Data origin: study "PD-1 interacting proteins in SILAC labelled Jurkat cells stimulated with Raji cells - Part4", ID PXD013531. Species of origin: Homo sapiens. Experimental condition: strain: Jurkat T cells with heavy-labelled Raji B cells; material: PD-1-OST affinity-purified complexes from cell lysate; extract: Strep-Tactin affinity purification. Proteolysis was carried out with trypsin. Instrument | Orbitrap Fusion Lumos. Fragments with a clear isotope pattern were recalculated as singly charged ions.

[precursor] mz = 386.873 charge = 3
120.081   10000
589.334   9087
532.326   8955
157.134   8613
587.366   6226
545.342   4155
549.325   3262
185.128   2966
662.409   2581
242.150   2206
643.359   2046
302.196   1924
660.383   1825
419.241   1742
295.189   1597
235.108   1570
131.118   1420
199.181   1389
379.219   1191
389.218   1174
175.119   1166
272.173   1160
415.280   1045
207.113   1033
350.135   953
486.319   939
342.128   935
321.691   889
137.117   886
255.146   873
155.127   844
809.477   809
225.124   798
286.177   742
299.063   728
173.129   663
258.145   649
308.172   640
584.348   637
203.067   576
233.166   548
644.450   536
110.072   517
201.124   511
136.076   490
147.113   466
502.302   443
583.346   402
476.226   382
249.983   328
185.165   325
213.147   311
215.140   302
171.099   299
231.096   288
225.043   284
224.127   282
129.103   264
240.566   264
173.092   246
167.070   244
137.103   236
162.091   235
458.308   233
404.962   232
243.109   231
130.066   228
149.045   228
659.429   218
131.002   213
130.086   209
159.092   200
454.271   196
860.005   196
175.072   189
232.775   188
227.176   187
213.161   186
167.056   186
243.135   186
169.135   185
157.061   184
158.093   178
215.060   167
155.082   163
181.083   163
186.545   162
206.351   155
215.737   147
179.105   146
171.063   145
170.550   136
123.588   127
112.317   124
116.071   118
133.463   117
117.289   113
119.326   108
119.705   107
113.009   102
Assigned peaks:
| m/z | ion |
|---|---|
| 155.13 | y1+ |
| 379.22 | y3+ |
| 549.33 | y5+ |
| 662.41 | y6+ |
| 809.48 | y7+ |
| 235.11 | b2+ |
| 350.14 | b3+ |
| 137.12 | y1-H2O+ |
| 207.11 | a2+ |
| 308.17 | int(GLH) |
| 110.07 | imm. H |
| 120.08 | imm. F |
First choice: FSDFLGLHSK(+8.01) [uncertain, 55%]